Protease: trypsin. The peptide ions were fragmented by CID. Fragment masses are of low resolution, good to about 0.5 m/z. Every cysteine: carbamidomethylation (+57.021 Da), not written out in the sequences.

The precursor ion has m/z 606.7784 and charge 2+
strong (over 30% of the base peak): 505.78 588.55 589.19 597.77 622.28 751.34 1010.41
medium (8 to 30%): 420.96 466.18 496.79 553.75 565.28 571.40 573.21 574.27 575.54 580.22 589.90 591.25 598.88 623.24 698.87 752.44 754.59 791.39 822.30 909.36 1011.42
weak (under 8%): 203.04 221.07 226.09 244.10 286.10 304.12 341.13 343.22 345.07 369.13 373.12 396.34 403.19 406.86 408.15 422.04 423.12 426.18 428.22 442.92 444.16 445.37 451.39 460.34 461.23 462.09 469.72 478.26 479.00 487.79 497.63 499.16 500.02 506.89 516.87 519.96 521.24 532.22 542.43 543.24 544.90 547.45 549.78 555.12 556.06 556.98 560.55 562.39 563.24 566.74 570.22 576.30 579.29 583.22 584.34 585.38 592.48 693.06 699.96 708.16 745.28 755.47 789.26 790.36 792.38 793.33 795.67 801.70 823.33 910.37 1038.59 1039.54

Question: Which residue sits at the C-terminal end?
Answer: Arginine [R].

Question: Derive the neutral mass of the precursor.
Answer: In daltons, 1211.542, from (m/z − 1.00728) × 2.

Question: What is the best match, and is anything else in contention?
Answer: TTTSAEGNFER
Probability correct: 99%

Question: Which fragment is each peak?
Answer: 597.77 prec-H2O++; 505.78 y9++; 622.28 y5; 751.34 y6; 1010.41 y9; 496.79 y9-H2O++; 909.36 y8 or b9; 822.30 y7; 591.25 b6; 573.21 b6-H2O; 623.24 y5 iso1; 1011.42 y9 iso1; 752.44 y6 iso1; 565.28 y4; 823.33 y7 iso1; 462.09 b5; 745.28 b8-NH3; 373.12 b4-H2O; 203.04 b2; 444.16 b5-H2O